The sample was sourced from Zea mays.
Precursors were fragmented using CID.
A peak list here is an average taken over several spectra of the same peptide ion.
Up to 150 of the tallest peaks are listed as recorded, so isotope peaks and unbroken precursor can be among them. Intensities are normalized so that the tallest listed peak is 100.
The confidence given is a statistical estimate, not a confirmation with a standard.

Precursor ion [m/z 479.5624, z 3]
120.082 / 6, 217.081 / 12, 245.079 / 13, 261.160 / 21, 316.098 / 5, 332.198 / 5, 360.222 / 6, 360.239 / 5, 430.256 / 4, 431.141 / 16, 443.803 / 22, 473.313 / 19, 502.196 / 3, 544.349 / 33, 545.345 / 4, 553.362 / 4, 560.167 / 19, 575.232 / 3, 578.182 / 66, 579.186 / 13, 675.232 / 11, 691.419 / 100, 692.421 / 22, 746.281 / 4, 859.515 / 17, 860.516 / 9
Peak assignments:
261.160: y2
360.222: y3
473.313: y4
544.349: y5
691.419: y6
859.515: y8
430.256: y8 2+
245.079: b2
431.141: b4
578.182: b5
675.232: b6
746.281: b7
560.167: b5-H2O
217.081: a2
332.198: FAL internal
120.082: imm. F
545.345: y5 13C
579.186: b5 13C
692.421: y6 13C
860.516: y8 13C
Assignment: DEEGM[Oxidation]PAFALVNK (0.99)
PTMs: oxidation on M5 | Chemical formula: C62H97N15O22S | Calculated mass: 1435.6653 Da | Bonds covered: 9 of 12 | Order not fixed by the main ion series: D1-E2, E3-G4, N12-K13